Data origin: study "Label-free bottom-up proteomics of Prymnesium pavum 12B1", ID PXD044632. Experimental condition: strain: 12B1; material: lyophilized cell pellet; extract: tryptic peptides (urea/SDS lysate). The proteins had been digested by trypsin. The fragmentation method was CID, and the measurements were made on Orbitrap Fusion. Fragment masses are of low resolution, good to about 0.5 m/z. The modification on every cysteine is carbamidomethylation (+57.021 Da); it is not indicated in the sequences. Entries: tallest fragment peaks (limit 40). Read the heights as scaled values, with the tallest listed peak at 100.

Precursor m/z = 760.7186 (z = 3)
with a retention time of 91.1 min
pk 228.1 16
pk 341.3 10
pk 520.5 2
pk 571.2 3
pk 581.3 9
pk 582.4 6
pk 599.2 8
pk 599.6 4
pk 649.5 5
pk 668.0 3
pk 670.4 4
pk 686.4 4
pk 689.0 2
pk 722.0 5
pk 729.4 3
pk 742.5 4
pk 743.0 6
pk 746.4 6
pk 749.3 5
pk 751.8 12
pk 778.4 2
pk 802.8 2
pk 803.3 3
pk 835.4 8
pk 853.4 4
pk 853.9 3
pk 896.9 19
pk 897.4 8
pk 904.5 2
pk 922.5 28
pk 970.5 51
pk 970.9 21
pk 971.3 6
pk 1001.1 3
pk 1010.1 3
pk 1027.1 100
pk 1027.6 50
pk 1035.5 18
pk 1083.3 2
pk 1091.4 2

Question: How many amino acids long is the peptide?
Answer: The peptide has 20 residues.

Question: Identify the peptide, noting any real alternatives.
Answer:
1. VQIFSTLDQMDANKDNLVTK [confident]

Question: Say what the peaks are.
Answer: 1027.1 = y18(2+) | 970.5 = y17(2+) | 896.9 = y16(2+) | 228.1 = b2 | 341.3 = b3 | 746.4 = y13(2+) | 853.4 = y15(2+) | 904.5 = b8 | 689.0 = y12(2+) | 1091.4 = y19(2+)

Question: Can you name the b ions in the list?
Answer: b2, b3 and b8.

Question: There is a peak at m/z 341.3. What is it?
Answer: m/z 341.3 represents b3, namely the first 3 residues (VQI), charge 1+.

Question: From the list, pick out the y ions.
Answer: y12, y13, y15, y16, y17, y18 and y19.

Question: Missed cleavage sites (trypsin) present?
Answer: 1 left uncut: after K14.